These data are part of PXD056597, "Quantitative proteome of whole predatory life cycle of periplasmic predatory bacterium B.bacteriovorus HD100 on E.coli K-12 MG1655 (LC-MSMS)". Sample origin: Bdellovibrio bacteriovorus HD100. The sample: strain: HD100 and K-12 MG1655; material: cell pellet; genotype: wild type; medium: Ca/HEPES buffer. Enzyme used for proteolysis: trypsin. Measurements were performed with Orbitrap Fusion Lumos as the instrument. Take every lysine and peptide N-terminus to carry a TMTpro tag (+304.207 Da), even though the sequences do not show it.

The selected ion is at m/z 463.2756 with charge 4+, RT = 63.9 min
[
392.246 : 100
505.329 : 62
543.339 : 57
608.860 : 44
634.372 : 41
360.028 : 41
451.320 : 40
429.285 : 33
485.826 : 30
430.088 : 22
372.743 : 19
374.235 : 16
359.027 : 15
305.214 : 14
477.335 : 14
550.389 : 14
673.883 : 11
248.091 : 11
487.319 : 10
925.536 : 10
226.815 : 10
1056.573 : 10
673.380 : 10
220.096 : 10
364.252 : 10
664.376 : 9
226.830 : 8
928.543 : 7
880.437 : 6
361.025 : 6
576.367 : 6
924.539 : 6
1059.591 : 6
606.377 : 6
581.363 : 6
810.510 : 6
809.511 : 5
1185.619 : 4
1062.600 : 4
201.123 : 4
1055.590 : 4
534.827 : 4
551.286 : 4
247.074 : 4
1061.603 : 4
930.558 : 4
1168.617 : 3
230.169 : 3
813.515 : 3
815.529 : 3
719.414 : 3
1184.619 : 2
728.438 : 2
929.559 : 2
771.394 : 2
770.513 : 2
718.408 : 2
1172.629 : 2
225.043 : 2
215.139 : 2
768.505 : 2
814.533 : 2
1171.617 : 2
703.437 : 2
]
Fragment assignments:
- MD internal, 247.074
- tag ion, 305.214
- a1, 364.252
- y3++, 372.743
- b1, 392.246
- y4++, 429.285
- a2, 477.335
- y5++, 485.826
- b2-H2O, 487.319
- b2, 505.329
- y6-NH3++, 534.827
- y6++, 543.339
- a3, 606.377
- y7++, 608.860
- b3, 634.372
- y8-H2O++, 664.376
- y8++, 673.380
- y8++ isotope, 673.883
- b5, 880.437
- p++, 925.536
Ranked matches:
- SLEMDILHKR, 99%
Modifications: only the fixed ones
Calculated mass: 1849.0741 Da
Precursor mass error: -0.4 ppm
Bond coverage: 7 of 9
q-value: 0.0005
Protein match: DUF2799 domain-containing protein (Bd3567, Q6MHH7)
Protein positions: 172-181
Observed mass: 1849.073 Da
Residues whose order the peaks leave open: H8-R10